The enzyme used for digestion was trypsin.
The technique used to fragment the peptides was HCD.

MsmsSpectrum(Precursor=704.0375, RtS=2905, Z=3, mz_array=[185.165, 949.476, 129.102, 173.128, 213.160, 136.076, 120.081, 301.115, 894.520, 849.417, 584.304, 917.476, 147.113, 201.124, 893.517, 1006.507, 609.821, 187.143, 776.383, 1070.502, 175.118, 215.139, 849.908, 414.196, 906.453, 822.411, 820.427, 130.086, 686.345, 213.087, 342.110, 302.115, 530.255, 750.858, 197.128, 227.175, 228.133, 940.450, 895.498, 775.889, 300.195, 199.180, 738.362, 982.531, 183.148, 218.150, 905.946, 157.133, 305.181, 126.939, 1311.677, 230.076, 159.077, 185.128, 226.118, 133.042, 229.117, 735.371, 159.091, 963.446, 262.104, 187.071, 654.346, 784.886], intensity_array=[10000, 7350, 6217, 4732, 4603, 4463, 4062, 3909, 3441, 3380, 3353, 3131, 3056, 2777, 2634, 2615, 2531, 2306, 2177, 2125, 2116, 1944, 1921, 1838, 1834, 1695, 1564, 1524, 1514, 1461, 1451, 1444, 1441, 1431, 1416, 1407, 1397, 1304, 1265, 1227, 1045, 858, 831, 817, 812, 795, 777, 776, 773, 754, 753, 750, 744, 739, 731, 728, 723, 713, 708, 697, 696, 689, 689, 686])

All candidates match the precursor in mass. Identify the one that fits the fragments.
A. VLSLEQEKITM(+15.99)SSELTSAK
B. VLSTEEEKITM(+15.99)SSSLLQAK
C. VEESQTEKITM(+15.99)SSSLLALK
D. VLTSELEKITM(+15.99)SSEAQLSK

A (VLSLEQEKITM(+15.99)SSELTSAK).

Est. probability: 0.99
Peak labels:
| m/z | ion |
|---|---|
| 129.102 | y(1)-H2O |
| 130.086 | y(1)-NH3 |
| 147.113 | y(1) |
| 185.165 | a(2) |
| 201.124 | y(2)-NH3 |
| 213.160 | b(2) |
| 218.150 | y(2) |
| 300.195 | b(3) |
| 305.181 | y(3) |
| 775.889 | y(14)-H2O++ |
| 776.383 | y(14)-NH3++ |
| 784.886 | y(14)++ |
| 822.411 | y(8) |
| 849.417 | y(15)++ |
| 905.946 | y(16)++ |
| 917.476 | y(17)-CH4SO++ |
| 949.476 | y(17)++ |
| 1006.507 | y(10)-CH4SO |
| 1070.502 | y(10) |
| 1311.677 | y(12) |